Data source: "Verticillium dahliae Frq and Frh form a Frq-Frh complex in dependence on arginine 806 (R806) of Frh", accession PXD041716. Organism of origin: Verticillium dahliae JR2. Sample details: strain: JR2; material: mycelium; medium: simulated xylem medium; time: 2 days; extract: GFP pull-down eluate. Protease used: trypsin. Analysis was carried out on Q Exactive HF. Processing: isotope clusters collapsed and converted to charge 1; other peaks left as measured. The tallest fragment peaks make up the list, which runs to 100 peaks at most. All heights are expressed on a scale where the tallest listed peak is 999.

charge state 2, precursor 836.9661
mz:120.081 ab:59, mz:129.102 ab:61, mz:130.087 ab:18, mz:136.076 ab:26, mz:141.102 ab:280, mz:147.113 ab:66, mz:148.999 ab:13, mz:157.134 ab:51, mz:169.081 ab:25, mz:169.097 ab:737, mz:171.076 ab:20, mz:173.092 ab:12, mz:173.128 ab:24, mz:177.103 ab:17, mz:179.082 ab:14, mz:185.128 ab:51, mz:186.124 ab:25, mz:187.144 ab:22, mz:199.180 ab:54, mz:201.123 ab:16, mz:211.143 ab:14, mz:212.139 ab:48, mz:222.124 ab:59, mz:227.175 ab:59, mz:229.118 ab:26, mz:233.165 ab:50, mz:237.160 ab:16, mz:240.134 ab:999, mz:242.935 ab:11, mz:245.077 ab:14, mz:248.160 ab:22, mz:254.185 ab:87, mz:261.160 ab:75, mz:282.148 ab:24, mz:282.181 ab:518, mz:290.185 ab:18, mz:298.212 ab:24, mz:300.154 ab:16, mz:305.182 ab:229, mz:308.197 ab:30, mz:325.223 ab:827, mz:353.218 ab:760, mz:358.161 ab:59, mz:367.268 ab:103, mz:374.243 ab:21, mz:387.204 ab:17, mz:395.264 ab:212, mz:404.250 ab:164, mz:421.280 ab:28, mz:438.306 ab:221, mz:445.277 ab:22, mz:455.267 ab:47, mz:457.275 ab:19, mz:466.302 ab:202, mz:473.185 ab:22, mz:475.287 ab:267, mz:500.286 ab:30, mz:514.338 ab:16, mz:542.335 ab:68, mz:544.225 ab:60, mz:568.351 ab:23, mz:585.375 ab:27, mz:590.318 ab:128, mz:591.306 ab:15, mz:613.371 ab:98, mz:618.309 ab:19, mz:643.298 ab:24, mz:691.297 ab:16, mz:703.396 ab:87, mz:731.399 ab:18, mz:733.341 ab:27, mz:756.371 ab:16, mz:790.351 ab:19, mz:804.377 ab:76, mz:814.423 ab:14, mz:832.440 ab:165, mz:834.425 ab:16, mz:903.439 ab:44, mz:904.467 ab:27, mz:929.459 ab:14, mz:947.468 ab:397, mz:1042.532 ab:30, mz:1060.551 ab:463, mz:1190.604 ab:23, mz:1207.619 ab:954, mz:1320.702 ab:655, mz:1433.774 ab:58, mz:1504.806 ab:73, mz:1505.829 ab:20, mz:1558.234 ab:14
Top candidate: APAIIFIDELDAVGTK, 0.90
Mods: none; Formula: C77H125N17O24; Bonds covered: 14 of 15; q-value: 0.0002; Neutral mass: 1671.918 Da; Residues the ladder does not order: A1-P2
Ions assigned:
120.081 → F immonium
129.102 → y1-H2O
130.087 → y1-NH3
141.102 → a2
147.113 → y1
157.134 → internal-AI-CO
169.097 → b2
185.128 → internal-AI
199.180 → internal-II-CO
201.123 → internal-ID-CO
212.139 → a3
222.124 → b3-H2O
227.175 → internal-II
229.118 → internal-ID
233.165 → internal-IF-CO
240.134 → b3
245.077 → internal-DE
248.160 → y2
261.160 → internal-IF
282.181 → internal-PAI
298.212 → internal-AII
300.154 → internal-LDA
305.182 → y3
325.223 → a4
353.218 → b4
358.161 → internal-IDE
374.243 → internal-IIF
395.264 → internal-PAII
404.250 → y4
438.306 → a5
445.277 → internal-AIIF
457.275 → y5-H2O
466.302 → b5
473.185 → internal-DELD
475.287 → y5
542.335 → internal-PAIIF
585.375 → a6
590.318 → y6
613.371 → b6
703.396 → y7
814.423 → y8-H2O
832.440 → y8
929.459 → y9-H2O
947.468 → y9
1042.532 → y10-H2O
1060.551 → y10
1190.604 → y11-NH3
1207.619 → y11
1320.702 → y12